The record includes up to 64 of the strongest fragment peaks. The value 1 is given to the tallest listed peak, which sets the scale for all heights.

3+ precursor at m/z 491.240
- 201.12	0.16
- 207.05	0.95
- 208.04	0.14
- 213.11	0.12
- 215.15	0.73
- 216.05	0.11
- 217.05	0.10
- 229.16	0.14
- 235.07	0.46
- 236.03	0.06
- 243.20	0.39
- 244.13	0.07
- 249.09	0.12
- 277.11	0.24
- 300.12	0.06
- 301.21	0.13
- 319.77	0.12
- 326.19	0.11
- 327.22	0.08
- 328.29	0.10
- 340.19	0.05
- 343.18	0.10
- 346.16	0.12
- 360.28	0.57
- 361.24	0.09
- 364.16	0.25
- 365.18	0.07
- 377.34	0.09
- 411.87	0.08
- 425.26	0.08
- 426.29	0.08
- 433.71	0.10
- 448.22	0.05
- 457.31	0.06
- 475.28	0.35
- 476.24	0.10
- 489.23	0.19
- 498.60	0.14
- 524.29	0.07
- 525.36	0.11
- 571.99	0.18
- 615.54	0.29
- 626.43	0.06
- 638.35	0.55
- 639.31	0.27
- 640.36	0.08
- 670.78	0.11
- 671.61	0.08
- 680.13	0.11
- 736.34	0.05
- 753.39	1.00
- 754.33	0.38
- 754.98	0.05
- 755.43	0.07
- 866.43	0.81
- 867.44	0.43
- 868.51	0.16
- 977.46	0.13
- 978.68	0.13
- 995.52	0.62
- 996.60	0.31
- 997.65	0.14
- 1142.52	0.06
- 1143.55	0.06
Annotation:
| m/z | ion |
|---|---|
| 215.15 | a2 |
| 243.20 | b2 |
| 319.77 | y5++ |
| 360.28 | y3 |
| 361.24 | y3 13C |
| 377.34 | y6++ |
| 433.71 | y7++ |
| 457.31 | y4-H2O |
| 475.28 | y4 |
| 476.24 | y4 13C |
| 489.23 | y8-H2O++ |
| 498.60 | y8++ |
| 571.99 | y9++ |
| 615.54 | y10++ |
| 638.35 | y5 |
| 639.31 | y5 13C |
| 680.13 | y11++ |
| 736.34 | y6-NH3 |
| 753.39 | y6 |
| 754.33 | y6 13C |
| 866.43 | y7 |
| 867.44 | y7 13C |
| 977.46 | y8-H2O |
| 995.52 | y8 |
| 996.60 | y8 13C |
| 1142.52 | y9 |
Leading candidate: IESFELDYDGKR
Certainty: confident, 99%
Molecular formula: C65H98N16O23 | Theoretical neutral mass: 1470.6991 Da | Explained intensity: 61% | Bonds covered: 9 of 11 | Order taken from the database: G10-R12

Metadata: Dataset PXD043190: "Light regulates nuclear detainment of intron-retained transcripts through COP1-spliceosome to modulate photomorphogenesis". The sample analysed here came from Arabidopsis thaliana. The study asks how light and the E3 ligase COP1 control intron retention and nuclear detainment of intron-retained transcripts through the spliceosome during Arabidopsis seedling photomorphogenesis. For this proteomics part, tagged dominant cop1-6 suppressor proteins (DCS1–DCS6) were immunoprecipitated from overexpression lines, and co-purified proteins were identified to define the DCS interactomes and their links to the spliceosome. Experimental condition: genotype: DCS5 overexpression (YFP tag); treatment: immunoprecipitation bait DCS5 (YFP tag). Digestion enzyme: trypsin. Instrument = Orbitrap Fusion; fragmentation = HCD. Low-resolution MS/MS; allow 0.5 m/z on fragment masses.